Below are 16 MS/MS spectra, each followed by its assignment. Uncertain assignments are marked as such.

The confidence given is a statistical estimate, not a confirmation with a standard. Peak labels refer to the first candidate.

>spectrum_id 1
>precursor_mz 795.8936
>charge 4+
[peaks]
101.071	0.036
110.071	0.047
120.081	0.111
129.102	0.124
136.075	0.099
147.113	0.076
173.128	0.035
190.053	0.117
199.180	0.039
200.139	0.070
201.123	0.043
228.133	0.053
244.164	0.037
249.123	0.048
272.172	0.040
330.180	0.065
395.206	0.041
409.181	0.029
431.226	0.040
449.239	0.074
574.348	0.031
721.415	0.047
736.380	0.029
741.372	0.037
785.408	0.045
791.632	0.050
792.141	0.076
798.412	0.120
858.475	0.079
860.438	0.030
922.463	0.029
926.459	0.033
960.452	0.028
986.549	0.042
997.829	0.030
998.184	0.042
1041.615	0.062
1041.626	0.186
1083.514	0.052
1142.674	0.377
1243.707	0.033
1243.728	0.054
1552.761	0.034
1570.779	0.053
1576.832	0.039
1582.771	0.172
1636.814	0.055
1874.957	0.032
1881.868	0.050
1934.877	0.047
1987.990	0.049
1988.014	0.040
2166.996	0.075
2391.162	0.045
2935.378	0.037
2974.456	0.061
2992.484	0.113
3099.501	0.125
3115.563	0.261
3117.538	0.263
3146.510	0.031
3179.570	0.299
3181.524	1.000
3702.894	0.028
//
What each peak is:
mz,ion
101.071,immonium Q
110.071,immonium H
120.081,immonium F
129.102,y1-H2O+
136.075,immonium Y
147.113,y1+
190.053,b1+
244.164,y4++
574.348,y5+
721.415,y6+
736.380,y12-NH3++
741.372,y18+++
791.632,precursor-NH3++++
858.475,y7+
986.549,y8+
997.829,y25+++
1934.877,b16+
1988.014,y16+
2935.378,b24+
2974.456,y25-NH3+
Shortlist:
#1 (+42.01)-M(+15.99)NGNQKLDAYNQEKQNFIQHFSQIVK (prob. 90%)
Protein: Farnesyl pyrophosphate synthase (Fdps, Q920E5)

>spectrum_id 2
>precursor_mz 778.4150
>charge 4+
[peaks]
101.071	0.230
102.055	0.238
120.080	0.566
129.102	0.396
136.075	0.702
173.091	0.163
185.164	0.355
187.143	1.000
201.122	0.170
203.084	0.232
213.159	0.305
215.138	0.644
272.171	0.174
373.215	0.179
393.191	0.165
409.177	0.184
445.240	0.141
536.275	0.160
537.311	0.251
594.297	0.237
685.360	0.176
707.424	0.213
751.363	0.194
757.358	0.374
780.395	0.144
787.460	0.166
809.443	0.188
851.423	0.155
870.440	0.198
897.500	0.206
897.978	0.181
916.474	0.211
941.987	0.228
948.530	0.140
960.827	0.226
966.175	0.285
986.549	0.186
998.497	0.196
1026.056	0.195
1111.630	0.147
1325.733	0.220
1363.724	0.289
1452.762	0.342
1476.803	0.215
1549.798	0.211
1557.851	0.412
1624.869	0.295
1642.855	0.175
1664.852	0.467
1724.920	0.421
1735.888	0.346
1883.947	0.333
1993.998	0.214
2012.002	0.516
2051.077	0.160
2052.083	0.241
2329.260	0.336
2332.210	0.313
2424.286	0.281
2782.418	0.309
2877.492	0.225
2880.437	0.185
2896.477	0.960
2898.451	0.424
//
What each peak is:
mz,ion
101.071,immonium Q
102.055,immonium E
120.080,immonium F
136.075,immonium Y
187.143,a2+
215.138,b2+
272.171,y2+
373.215,y3+
536.275,y4+
751.363,y6+
941.987,y16++
966.175,y25+++
986.549,b9+
1664.852,y14+
1735.888,y15+
1993.998,y17-H2O+
2012.002,y17+
2896.477,y25+
Shortlist:
#1 TLLSEKLNSIEFADTIKQLSQNTYTPR (prob. 90%)
Protein: Transferrin receptor protein 1 (Tfrc, Q62351)

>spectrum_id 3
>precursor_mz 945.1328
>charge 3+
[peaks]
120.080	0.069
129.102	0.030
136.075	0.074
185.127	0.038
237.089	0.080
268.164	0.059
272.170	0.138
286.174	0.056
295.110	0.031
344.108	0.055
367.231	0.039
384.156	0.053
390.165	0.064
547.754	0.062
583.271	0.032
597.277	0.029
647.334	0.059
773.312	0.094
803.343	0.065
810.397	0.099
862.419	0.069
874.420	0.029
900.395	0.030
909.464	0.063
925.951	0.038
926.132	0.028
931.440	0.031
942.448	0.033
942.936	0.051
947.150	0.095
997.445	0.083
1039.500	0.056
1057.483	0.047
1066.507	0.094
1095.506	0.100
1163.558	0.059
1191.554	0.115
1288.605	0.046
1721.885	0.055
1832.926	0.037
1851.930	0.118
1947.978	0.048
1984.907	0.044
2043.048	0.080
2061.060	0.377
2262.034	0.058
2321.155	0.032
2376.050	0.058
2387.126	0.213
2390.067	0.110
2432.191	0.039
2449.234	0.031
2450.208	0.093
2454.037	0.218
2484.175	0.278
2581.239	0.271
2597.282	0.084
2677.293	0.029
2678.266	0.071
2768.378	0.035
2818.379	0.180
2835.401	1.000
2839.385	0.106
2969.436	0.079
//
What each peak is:
mz,ion
120.080,immonium F
136.075,immonium Y
237.089,y2+
384.156,y3+
390.165,internal PYE
773.312,y6+
931.440,y16-NH3++
1721.885,b15+
1832.926,b16-H2O+
1947.978,b17+
2043.048,b18-H2O+
2061.060,b18+
2432.191,b21-H2O+
2450.208,b21+
2597.282,b22+
Shortlist:
#1 EAHFVRTNGKEPELLEPIPYEFM(+15.99)A (prob. 90%)

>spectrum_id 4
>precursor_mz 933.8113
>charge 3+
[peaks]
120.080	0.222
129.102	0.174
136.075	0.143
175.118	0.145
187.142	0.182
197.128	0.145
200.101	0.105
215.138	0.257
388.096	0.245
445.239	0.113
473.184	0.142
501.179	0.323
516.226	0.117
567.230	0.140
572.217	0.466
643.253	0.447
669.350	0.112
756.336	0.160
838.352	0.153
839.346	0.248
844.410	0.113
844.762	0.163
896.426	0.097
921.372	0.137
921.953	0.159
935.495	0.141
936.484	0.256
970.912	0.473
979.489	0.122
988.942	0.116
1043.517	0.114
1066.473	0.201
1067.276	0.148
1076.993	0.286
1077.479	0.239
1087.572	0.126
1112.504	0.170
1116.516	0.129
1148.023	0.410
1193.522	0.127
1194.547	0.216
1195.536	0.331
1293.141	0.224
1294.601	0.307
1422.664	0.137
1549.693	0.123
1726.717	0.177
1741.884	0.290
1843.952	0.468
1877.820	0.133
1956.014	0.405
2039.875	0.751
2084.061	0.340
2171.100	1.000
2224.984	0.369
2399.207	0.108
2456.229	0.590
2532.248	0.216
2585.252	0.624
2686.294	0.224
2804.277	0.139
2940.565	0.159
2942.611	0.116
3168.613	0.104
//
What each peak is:
mz,ion
129.102,y1-H2O+
187.142,y3++
197.128,b2-H2O+
215.138,b2+
516.226,b5+
844.410,b8+
1293.141,y24++
1741.884,y16+
1956.014,y18+
2084.061,y19+
2171.100,y20+
2399.207,y22+
2456.229,y23+
2585.252,y24+
2686.294,y25+
Shortlist:
#1 ITEGDLSQLTASIRAPSGNEEPC(+57.02)LLK (prob. 90%)
Protein: Filamin-C (Flnc, Q8VHX6)

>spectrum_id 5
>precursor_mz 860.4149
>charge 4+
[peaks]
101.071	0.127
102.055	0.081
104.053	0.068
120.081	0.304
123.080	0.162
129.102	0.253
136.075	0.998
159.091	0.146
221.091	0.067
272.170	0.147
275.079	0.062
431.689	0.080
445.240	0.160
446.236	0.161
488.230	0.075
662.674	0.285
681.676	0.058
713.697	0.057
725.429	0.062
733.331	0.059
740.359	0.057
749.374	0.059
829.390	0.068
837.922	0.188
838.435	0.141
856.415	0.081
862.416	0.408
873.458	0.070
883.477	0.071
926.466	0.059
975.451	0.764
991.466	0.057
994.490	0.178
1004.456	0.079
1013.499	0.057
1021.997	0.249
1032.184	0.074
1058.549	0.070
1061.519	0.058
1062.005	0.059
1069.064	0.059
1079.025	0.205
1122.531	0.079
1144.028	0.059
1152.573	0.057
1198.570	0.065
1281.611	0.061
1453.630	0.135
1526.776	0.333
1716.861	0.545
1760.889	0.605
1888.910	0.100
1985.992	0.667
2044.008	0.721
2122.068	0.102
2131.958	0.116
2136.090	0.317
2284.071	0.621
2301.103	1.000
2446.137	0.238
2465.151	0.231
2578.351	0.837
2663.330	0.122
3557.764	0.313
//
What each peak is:
mz,ion
101.071,immonium Q
102.055,immonium E
104.053,immonium M
120.081,immonium F
136.075,immonium Y
159.091,immonium W
221.091,internal YG
272.170,y2+
662.674,y17+++
681.676,y18+++
725.429,y6+
733.331,b7+
883.477,y8+
926.466,y25+++
975.451,b9+
994.490,y27+++
1013.499,y18-NH3++
1021.997,y18++
1079.025,y19++
1122.531,y20++
1453.630,b14+
1526.776,y13+
1760.889,y15+
1888.910,y16+
1985.992,y17+
2284.071,y21-NH3+
2301.103,y21+
2446.137,y22-H2O+
Shortlist:
#1 VPM(+15.99)NGFAELYGSNGPQSFTVEQWGTPDKLPR (prob. 90%)
Protein: E3 ubiquitin-protein ligase NEDD4 (Nedd4, P46935)

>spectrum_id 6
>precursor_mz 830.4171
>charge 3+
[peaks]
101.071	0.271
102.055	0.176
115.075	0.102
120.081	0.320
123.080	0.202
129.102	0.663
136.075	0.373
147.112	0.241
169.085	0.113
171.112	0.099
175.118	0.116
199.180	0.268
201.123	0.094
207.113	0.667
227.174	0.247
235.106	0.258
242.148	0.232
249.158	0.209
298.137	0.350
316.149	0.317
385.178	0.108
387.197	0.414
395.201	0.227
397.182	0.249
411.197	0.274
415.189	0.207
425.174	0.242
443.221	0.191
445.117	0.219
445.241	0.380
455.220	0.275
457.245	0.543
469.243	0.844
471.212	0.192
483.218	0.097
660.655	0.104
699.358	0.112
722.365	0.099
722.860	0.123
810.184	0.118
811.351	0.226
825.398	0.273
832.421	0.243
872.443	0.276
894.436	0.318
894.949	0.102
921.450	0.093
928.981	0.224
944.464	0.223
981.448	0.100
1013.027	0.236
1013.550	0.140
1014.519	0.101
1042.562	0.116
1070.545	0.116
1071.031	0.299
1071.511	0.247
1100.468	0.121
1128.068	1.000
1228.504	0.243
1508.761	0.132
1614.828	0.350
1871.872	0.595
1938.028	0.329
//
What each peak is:
mz,ion
102.055,immonium E
120.081,immonium F
129.102,y1-H2O+
136.075,immonium Y
147.112,y1+
207.113,a2+
235.106,b2+
1013.027,y19++
1070.545,y20++
1128.068,y21++
1938.028,y18+
Shortlist:
#1 SFDDSGSGYC(+57.02)RSEAVVAVLLTKK (prob. 60%)
#2 something else (prob. 40%)

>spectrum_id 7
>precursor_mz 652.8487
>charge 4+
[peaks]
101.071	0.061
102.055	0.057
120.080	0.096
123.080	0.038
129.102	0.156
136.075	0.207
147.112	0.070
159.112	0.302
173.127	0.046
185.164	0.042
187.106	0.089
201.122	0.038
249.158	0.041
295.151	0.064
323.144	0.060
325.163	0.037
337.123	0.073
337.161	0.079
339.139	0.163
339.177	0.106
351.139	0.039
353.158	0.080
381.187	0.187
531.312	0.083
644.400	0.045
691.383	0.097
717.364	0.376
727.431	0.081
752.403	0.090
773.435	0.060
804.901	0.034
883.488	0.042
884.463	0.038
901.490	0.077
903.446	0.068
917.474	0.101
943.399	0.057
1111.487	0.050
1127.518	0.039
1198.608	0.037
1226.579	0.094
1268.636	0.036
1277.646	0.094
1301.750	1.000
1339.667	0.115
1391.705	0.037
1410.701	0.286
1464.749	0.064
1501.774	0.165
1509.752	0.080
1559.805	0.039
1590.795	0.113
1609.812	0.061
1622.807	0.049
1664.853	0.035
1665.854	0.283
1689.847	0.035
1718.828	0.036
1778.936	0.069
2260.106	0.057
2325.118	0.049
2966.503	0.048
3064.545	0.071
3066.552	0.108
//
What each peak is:
mz,ion
101.071,immonium Q
102.055,immonium E
129.102,y1-H2O+
136.075,immonium Y
147.112,y1+
531.312,y5+
644.400,y6+
773.435,y7+
804.901,b17++
883.488,y8-H2O+
884.463,y8-NH3+
901.490,y8+
1127.518,b12+
1226.579,b13+
1339.667,b14+
1410.701,b15+
1590.795,b17-H2O+
1689.847,b18-H2O+
Shortlist:
#1 AAGGGNYKGHVDVLAPTVQELAALEK (prob. 90%)
Protein: ATP-dependent RNA helicase DDX1 (Ddx1, Q91VR5)

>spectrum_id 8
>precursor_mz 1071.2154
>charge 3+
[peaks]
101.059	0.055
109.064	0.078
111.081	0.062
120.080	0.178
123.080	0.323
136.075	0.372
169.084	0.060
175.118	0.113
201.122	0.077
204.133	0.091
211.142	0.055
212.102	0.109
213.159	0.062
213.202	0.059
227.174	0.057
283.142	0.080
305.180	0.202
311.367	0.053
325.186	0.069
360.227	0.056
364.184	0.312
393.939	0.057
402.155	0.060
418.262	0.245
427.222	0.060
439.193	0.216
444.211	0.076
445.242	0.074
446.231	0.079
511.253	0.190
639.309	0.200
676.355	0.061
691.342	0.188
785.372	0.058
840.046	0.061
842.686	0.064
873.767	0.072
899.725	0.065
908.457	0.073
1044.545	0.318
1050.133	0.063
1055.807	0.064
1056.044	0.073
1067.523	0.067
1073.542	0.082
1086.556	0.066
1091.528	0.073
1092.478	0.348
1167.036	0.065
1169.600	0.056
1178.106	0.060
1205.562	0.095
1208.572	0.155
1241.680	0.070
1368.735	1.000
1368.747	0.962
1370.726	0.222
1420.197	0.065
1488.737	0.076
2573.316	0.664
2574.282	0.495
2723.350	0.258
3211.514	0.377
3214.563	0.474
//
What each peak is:
mz,ion
120.080,immonium F
136.075,immonium Y
201.122,b2+
204.133,y2+
305.180,y3+
325.186,internal LPN
364.184,b3+
418.262,y4+
439.193,internal YFQ
511.253,b4+
639.309,b5+
676.355,y14-NH3++
691.342,internal PPSFYV
1067.523,b9+
1368.747,y14+
2573.316,y25+
Shortlist:
#1 SIYFQPPSFYVSAQDLPNIENGGVAVLTGK (prob. 90%)
Protein: Apoptosis-inducing factor 1, mitochondrial (Aifm1, Q9Z0X1)

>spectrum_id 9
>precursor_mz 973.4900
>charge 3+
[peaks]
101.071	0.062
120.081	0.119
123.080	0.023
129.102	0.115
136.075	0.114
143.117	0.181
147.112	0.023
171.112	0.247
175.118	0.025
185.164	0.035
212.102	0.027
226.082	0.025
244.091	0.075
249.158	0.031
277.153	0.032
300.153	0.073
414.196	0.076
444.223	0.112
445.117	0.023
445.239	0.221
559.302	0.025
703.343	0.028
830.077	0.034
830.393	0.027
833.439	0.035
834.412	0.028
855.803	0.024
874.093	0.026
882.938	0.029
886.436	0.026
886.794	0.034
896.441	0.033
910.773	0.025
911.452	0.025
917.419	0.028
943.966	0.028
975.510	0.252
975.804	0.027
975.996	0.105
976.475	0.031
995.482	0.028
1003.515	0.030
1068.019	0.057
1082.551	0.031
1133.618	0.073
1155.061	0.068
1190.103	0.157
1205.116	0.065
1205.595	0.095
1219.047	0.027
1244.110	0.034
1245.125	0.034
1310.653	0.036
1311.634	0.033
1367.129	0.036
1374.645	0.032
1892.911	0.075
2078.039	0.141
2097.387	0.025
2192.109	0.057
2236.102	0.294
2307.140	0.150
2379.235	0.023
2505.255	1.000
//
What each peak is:
mz,ion
101.071,immonium Q
120.081,immonium F
129.102,y1-H2O+
143.117,a2+
147.112,y1+
171.112,b2+
212.102,internal NP
226.082,internal EN-H2O
244.091,internal EN
300.153,b3+
414.196,b4+
882.938,y16++
1003.515,y18++
1068.019,y19++
1133.618,y10+
1244.110,y23-H2O++
1892.911,y17+
2236.102,y20+
2307.140,y21+
2505.255,y23+
Shortlist:
#1 AVENPTATEIQDVC(+57.02)SAVGLNAFLEKNK (prob. 90%)

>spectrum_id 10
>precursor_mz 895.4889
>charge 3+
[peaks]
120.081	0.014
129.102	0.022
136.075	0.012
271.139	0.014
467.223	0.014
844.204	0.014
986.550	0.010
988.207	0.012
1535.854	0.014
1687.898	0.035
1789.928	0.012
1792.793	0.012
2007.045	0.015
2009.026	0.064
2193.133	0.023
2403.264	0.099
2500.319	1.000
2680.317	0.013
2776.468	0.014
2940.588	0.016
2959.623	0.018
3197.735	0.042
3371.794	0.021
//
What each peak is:
mz,ion
1535.854,y14+
2007.045,y18+
2193.133,y19+
2403.264,y21+
2500.319,y22+
Shortlist:
#1 ALPPLWENLDLVPAGDRQSPINIR (prob. 60%)
#2 something else (prob. 40%)

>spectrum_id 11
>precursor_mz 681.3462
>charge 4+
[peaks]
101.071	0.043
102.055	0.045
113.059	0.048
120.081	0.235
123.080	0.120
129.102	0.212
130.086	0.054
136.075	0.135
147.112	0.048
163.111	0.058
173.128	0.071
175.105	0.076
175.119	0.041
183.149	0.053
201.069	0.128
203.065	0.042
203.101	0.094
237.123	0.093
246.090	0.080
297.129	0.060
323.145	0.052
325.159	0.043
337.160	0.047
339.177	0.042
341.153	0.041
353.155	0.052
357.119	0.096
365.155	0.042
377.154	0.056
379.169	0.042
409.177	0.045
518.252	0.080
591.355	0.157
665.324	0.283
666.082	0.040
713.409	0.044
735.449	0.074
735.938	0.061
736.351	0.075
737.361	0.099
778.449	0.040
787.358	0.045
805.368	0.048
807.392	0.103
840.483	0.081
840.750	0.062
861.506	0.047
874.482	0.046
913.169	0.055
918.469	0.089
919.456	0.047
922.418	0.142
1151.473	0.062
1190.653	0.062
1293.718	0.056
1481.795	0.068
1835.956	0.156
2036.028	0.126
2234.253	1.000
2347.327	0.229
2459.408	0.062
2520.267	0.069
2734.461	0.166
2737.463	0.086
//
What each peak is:
mz,ion
101.071,immonium Q
102.055,immonium E
120.081,immonium F
129.102,y1-H2O+
130.086,y1-NH3+
136.075,immonium Y
147.112,y1+
175.105,a2+
203.101,b2+
840.750,y21+++
922.418,b16-H2O++
1293.718,y11+
1481.795,y13+
2520.267,y21+
Shortlist:
#1 TTEQDLKDYFSTFGEVLM(+15.99)VQVKK (prob. 60%)
#2 something else (prob. 40%)

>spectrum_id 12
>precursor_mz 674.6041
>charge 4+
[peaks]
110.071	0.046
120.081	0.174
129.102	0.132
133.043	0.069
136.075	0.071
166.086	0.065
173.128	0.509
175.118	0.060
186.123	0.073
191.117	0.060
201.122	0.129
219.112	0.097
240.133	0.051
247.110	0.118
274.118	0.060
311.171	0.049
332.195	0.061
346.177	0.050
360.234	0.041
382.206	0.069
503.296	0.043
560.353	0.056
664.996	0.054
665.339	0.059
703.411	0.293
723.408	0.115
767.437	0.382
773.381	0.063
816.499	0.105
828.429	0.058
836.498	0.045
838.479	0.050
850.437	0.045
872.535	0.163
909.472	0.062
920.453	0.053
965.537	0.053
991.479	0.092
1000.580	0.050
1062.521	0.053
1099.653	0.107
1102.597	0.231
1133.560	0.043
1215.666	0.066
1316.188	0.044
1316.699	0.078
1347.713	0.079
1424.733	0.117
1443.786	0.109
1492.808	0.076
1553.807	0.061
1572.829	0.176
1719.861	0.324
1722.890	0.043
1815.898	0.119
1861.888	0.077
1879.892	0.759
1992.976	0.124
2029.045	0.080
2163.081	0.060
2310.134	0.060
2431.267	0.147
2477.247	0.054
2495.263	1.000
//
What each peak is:
mz,ion
110.071,immonium H
120.081,immonium F
133.043,immonium C(cam)
136.075,immonium Y
173.128,a2+
175.118,y1+
186.123,internal GK
201.122,b2+
240.133,b3-H2O+
274.118,internal IC(+57.02)
360.234,y3+
560.353,y5+
664.996,y16+++
703.411,b7+
723.408,y6+
816.499,b8+
836.498,y7+
965.537,y8+
1102.597,y9+
1215.666,y10+
1443.786,y12+
1572.829,y13+
1719.861,y14+
1815.898,y15-CH4SO+
1861.888,y15-H2O+
1879.892,y15+
1992.976,y16+
2163.081,y18+
2310.134,y19+
2431.267,y21-CH4SO+
2477.247,y21-H2O+
2495.263,y21+
Shortlist:
#1 SLGKFGIIC(+57.02)M(+15.99)EDLIHEIYTVGKR (prob. 99%)
Protein: Large ribosomal subunit protein uL30 (Rpl7, P14148)

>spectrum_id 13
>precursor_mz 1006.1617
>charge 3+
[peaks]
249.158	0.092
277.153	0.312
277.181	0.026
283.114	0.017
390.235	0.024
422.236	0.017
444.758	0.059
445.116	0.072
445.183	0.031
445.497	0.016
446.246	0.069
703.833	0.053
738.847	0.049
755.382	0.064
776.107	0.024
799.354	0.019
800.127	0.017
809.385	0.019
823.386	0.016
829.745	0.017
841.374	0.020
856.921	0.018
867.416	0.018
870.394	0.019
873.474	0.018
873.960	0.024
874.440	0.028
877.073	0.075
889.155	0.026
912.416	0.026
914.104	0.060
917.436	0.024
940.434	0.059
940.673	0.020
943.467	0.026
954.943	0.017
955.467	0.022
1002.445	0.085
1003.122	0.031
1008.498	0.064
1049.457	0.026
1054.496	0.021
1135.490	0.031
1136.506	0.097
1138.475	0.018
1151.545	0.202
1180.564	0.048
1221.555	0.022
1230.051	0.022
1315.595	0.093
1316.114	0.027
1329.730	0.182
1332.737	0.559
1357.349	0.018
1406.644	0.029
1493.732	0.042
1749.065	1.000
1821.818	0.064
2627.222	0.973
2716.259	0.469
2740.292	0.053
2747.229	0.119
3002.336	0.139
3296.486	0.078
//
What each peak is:
mz,ion
249.158,a2+
277.153,b2+
390.235,b3+
703.833,y16++
823.386,y9-H2O+
841.374,y9+
912.416,y10+
914.104,y29+++
1008.498,b20-H2O++
1054.496,y12+
1151.545,y13+
1221.555,y26-NH3++
1230.051,y26++
1406.644,y16+
2627.222,y28+
2740.292,y29+
Shortlist:
#1 LYLPATSYEASGTKQPSAPAAASASSSTSSK (prob. 60%)
#2 something else (prob. 40%)

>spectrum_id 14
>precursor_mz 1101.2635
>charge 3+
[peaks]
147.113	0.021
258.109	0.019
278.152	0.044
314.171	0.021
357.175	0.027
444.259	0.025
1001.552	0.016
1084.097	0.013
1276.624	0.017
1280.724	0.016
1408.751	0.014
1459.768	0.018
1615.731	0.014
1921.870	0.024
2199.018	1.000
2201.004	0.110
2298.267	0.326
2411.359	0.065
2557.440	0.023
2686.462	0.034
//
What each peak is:
mz,ion
314.171,b3+
1408.751,y24++
2298.267,y20+
2411.359,y21+
Shortlist:
#1 AELATEEFLPVTPILEGFVILRKNPNYDL (prob. 60%)
#2 something else (prob. 40%)

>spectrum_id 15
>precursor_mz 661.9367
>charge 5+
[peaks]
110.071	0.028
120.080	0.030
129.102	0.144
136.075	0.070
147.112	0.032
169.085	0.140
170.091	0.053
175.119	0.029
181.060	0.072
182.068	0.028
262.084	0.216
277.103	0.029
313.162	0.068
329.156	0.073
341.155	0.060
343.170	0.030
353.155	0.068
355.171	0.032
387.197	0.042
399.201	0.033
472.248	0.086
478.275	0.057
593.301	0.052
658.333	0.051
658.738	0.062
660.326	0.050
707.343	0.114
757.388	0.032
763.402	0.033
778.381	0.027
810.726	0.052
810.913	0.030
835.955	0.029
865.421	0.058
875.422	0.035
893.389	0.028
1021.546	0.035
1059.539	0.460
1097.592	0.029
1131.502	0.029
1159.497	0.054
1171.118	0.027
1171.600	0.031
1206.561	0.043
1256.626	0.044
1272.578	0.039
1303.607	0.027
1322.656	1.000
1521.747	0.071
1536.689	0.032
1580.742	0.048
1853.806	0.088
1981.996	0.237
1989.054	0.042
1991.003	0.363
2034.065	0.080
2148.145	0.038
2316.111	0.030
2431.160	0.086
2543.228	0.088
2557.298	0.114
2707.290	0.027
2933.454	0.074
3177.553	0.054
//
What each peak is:
mz,ion
110.071,immonium H
129.102,y1-H2O+
136.075,immonium Y
147.112,y1+
472.248,y4+
658.333,precursor-H2O^5
763.402,y6+
810.726,b22+++
835.955,y14++
1059.539,y28+++
1131.502,a11+
1159.497,b11+
1171.118,y20++
1272.578,b12+
1536.689,b14+
2034.065,y17+
2316.111,b21+
2543.228,b23+
2557.298,y22+
Shortlist:
#1 (+42.01)-SGGKYVDSEGHLYTVPIREQGNIYKPNNK (prob. 90%)

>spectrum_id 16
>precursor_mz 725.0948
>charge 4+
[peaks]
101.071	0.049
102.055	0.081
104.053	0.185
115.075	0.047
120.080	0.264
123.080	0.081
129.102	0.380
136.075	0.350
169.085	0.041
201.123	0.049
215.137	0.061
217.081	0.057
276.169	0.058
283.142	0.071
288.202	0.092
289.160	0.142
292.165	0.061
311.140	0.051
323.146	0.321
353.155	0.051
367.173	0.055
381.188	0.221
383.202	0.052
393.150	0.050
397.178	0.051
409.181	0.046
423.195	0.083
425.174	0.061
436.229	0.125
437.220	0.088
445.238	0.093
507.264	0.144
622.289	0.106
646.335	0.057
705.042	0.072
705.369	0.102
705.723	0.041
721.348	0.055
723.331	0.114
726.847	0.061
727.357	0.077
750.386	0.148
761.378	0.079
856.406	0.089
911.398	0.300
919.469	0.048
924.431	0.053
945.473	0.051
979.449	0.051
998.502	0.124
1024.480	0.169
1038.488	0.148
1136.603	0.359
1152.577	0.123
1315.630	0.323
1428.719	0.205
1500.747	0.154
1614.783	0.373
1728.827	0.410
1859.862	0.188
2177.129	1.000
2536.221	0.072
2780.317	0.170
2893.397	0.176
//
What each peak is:
mz,ion
102.055,immonium E
104.053,immonium M
120.080,immonium F
136.075,immonium Y
217.081,internal TD
276.169,b2+
289.160,y3+
292.165,internal YK
381.188,b6++
436.229,y4+
507.264,y5+
622.289,y6+
723.331,y7+
750.386,y14++
761.378,b6+
856.406,y16-NH3++
911.398,y9+
924.431,b7+
1024.480,y10+
1038.488,b8+
1152.577,y11+
1315.630,y12+
1428.719,y13+
1614.783,y15+
1728.827,y16+
1859.862,y17+
Shortlist:
#1 FKLEENYNMNDALYKLGMTDAFGGR (prob. 99%)

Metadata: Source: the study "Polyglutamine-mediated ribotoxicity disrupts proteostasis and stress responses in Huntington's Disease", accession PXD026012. Species in the dataset: Homo sapiens and Mus musculus. Enzyme used for proteolysis: trypsin. Fragment m/z values are singly charged equivalents where a charge could be assigned, and as recorded otherwise.